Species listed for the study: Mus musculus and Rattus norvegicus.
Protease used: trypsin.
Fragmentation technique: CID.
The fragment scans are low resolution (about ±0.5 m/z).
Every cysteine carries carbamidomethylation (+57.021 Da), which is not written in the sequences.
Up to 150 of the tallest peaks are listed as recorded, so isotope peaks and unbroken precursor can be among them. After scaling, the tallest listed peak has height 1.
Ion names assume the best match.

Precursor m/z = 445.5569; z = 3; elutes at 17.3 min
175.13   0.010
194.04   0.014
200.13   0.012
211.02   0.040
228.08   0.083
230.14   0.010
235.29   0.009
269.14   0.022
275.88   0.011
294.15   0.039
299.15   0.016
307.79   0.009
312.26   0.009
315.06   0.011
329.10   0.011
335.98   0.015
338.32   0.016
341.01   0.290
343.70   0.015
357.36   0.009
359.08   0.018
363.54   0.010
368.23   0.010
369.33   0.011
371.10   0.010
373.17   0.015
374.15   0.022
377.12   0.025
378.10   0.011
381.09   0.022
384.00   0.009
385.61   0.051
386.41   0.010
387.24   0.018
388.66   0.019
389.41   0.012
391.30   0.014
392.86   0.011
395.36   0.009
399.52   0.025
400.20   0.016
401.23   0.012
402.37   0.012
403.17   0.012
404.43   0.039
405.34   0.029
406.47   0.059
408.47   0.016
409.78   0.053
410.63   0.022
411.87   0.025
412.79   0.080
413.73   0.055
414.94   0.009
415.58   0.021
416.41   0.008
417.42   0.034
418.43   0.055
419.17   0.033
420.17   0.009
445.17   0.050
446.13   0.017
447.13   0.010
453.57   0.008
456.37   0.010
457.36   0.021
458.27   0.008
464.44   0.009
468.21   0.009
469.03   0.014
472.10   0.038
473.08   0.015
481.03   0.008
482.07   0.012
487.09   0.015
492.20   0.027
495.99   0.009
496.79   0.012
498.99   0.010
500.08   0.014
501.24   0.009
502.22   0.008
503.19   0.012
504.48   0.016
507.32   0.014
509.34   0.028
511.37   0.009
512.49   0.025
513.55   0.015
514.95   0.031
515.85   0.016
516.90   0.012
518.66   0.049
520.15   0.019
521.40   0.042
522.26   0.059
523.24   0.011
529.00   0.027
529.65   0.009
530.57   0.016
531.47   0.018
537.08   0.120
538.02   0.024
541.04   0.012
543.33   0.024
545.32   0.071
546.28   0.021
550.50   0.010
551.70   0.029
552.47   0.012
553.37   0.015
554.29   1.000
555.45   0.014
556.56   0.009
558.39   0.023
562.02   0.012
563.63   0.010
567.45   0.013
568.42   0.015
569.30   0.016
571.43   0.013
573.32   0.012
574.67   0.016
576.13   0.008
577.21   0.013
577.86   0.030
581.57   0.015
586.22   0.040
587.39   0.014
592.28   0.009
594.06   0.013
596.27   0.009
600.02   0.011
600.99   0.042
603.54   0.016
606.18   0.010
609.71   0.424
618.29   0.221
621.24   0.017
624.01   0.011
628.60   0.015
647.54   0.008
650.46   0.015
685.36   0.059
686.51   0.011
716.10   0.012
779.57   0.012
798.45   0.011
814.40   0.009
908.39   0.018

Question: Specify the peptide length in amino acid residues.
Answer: Its length is 11 residues.

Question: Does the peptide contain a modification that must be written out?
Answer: Yes. Mods: oxidation on M10.

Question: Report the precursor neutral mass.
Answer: 1333.649 Da. Working: subtract the proton mass 1.00728 from the m/z, then multiply by 3.

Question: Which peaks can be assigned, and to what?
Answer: {"294.15": "y2", "537.08": "y4", "554.29": "y9^2", "618.29": "y10^2", "228.08": "b2", "685.36": "b6", "521.40": "b9^2", "609.71": "y10-18^2 or y10-17^2", "538.02": "y4 M+1", "686.51": "b6 M+1"}

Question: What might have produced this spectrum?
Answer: VQAKEEINEM(+15.99)K
Match probability: 0.99

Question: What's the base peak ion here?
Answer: That's y9^2 at m/z 554.29, in other words the last 9 residues (AKEEINEMK), charge 2+.

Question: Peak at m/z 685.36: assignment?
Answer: The m/z 685.36 peak is b6, meaning the first 6 residues (VQAKEE), charge 1+.

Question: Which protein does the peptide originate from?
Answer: Adenylate cyclase type 8 (Adcy8, P97490, Mus musculus), residues 929 to 939; it is shared, with other genes numbering 1.